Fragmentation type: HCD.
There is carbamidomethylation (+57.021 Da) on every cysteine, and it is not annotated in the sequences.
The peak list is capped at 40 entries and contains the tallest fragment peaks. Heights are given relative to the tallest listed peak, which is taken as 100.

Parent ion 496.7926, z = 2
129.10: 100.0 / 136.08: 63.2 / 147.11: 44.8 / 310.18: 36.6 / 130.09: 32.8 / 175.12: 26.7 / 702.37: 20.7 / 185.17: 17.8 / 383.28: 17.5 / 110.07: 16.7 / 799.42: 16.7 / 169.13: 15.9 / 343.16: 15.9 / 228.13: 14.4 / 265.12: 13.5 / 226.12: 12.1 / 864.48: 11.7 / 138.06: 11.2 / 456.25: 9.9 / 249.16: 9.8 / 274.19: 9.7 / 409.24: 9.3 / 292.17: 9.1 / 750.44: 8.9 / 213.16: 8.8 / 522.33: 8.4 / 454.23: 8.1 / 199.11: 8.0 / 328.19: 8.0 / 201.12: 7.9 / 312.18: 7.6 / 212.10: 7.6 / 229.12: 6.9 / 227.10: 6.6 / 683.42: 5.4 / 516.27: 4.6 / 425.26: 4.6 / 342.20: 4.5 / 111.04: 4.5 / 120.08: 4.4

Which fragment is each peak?
129.10 → y1-H2O
130.09 → y1-NH3
136.08 → immonium Y
147.11 → y1
226.12 → b2-NH3
292.17 → y2-H2O
310.18 → y2
328.19 → DLV internal
342.20 → b6^2
343.16 → NID internal
409.24 → y3
454.23 → b4-NH3
456.25 → NIDL internal
522.33 → y4
750.44 → y6
864.48 → y7

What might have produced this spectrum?
KNIDLVYK
ID confidence: 99%